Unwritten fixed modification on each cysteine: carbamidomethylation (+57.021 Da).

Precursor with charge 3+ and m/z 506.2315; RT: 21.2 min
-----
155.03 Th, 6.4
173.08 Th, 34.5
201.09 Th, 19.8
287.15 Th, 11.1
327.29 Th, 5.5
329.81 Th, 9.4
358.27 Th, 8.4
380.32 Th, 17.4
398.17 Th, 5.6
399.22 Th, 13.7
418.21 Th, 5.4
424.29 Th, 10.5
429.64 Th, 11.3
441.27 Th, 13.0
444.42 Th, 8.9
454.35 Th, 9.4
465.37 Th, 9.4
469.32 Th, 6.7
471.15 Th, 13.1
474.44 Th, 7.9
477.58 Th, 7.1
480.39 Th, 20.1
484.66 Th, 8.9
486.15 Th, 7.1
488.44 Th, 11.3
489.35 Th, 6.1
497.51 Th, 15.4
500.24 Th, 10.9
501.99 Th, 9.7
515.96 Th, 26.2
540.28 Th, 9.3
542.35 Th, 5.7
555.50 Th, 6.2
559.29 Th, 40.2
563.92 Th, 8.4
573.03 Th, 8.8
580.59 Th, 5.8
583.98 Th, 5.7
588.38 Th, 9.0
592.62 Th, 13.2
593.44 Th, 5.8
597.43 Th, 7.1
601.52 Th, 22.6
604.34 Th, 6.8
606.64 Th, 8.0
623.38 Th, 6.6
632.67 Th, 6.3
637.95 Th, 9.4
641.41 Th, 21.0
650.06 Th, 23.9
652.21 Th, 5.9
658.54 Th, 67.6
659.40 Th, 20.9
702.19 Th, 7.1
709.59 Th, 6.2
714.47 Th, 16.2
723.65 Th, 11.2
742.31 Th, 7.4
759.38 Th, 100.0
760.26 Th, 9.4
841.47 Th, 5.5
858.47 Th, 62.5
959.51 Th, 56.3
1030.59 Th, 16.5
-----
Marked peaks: a2 173.08 | b2 201.09 | y7^3+ 287.15 | y5^2+ 329.81 | y3 399.22 | y8^2+ 480.39 | prec-H2O^3+ 500.24 | y9^2+ 515.96 | b6-H2O 540.28 | y4-NH3 542.35 | y4 559.29 | y10-H2O^2+ 563.92 | y10^2+ 573.03 | y11^2+ 601.52 | y5 or y12^2+ 658.54 | y13-H2O^2+ 714.47 | y13^2+ 723.65 | y6-NH3 742.31 | y6 759.38 | y6 iso1 760.26 | y7 858.47 | y8 959.51 | y9 1030.59
Candidate: AEDGNATVTVCHSR (99%)
Formula: C59H97N21O24S; Explained intensity: 60%; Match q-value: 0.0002

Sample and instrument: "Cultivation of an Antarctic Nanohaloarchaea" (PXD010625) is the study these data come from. Experimental condition: run type: fraction series; organism: Candidatus Nanohaloarchaeum antarcticus with Halorubrum lacusprofundi (enrichment co-culture); material: cells (whole cell protein extract); extract: SDS-PAGE gel slice, in-gel trypsin digest; fraction: gel slice below 52 kDa. Digestion of the proteins employed trypsin. Source instrument: Orbitrap Fusion Lumos. The fragment scans are low resolution (about ±0.5 m/z).